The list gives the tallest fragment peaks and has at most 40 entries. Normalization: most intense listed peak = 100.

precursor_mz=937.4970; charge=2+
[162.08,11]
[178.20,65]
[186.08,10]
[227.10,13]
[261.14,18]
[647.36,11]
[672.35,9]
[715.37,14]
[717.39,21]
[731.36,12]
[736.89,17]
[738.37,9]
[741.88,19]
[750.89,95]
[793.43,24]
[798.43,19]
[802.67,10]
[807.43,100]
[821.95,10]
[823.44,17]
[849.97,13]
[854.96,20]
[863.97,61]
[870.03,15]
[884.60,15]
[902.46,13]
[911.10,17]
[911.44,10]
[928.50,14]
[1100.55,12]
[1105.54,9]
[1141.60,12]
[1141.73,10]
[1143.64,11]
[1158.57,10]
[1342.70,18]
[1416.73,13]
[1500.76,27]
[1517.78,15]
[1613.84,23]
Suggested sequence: IDKTGTDVRGDLASALLE
Confidence: very strong, 99%
Formula: C79H136N22O30 | Mass error: +0.1 ppm | Intensity explained: 60% | Bonds covered: 10 of 17 | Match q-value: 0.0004 | Protein match: Lon proteolytic domain-containing protein (LOC112287585, A0A2K1JYA8) | Species: Physcomitrium patens | Neutral mass: 1872.979 Da | Stretches of unproven order: I1-D2, G5-D7, V8-D11, L12-A13
Annotated peaks: y2 261.14, y11 1143.64, y14 1416.73, y15 1517.78, y16++ 823.44, b7 731.36, b11 1158.57, b13 1342.70, b14++ 715.37, b15 1500.76, b15++ 750.89, b16 1613.84, b16++ 807.43, b17++ 863.97, b15-H2O++ 741.88, b16-H2O++ 798.43, b17-H2O++ 854.96, prec-H2O++ 928.50

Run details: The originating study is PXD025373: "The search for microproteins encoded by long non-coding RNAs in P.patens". Origin (species): Physcomitrium patens. The sample: material: gametophore; extract: endogenous peptides. The peptides were not produced by a protease digestion step. The peptide ions were fragmented by HCD; the mass spectrometer was Q Exactive HF.